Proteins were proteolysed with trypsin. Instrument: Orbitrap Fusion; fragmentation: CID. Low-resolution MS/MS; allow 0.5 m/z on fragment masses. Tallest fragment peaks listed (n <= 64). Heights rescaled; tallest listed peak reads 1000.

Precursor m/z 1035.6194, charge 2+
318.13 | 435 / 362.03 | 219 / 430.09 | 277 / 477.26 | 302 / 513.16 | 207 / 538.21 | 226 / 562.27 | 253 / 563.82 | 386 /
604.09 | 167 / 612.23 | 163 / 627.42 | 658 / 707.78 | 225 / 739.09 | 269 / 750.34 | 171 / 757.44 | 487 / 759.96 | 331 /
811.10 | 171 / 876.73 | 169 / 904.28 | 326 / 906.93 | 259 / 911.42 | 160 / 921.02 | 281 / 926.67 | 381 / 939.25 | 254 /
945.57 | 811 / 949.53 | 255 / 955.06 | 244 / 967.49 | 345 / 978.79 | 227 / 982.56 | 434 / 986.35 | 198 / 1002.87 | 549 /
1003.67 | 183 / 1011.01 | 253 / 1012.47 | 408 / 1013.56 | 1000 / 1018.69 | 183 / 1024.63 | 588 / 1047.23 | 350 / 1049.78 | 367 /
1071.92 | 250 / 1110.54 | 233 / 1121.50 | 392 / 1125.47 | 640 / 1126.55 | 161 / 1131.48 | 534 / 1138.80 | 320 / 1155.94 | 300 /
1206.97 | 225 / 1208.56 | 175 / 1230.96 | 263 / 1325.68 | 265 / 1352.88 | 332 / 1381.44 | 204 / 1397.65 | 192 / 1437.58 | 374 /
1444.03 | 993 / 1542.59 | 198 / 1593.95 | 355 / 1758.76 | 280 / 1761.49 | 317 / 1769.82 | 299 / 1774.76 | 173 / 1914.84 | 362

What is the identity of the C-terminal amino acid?
It is lysine (K).

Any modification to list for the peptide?
Yes, the peptide carries a TMT 6/10/11-plex tag on the N-terminus and a TMT 6/10/11-plex tag on K15.

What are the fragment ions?
477.26: y(2) +TK(+229.16)
945.57: y(6)
1131.48: y(8) +AD
1444.03: y(11) +PTN
1769.82: y(14) +VLN
513.16: b(3) +(+229.16)-AVL
627.42: b(4) +N
1125.47: b(9)
1593.95: b(13)
876.73: y(14)-H2O 2+
1126.55: b(9) isotope

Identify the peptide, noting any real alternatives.
  (+229.16)-AVLNPTNADILIETK(+229.16), probable

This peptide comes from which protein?
Inositol 1,4,5-trisphosphate-gated calcium channel ITPR1 (ITPR1, Q14643), residues 655 to 669.

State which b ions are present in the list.
b3, b4, b9 and b13.